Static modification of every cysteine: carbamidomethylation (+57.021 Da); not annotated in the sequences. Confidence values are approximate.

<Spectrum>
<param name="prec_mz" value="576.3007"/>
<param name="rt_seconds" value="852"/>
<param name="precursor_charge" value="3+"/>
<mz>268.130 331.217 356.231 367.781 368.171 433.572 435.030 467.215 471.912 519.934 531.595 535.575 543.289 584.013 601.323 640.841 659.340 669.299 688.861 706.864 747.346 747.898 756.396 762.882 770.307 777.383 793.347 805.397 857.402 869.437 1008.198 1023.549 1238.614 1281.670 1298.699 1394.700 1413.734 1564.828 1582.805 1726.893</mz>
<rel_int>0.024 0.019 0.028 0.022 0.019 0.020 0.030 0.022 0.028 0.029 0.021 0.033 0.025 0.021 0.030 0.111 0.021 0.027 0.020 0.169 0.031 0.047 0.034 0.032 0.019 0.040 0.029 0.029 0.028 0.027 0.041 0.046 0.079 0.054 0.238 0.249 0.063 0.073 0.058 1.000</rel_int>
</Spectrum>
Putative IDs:
* GSAVNPVLREGNSDRR, probability 0.90
PTMs: none | Formula: C69H119N27O25 | Calculated mass: 1725.8870 Da | Precursor error: -3.9 ppm | Matched intensity: 38% | Bonds covered: 8 of 15 | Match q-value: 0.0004 | Observed mass: 1725.880 Da
What each peak is:
- y2, 331.217
- y10^2+, 601.323
- y11, 1298.699
- y12^2+, 706.864
- y13^2+, 756.396
- y14, 1582.805
- b10, 1023.549
- b13, 1281.670
- y11-18^2+, 640.841
- y12-18, 1394.700
- y13-17^2+, 747.898
- y14-18, 1564.828

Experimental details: The proteins had been digested by trypsin. Acquisition was done on timsTOF Pro.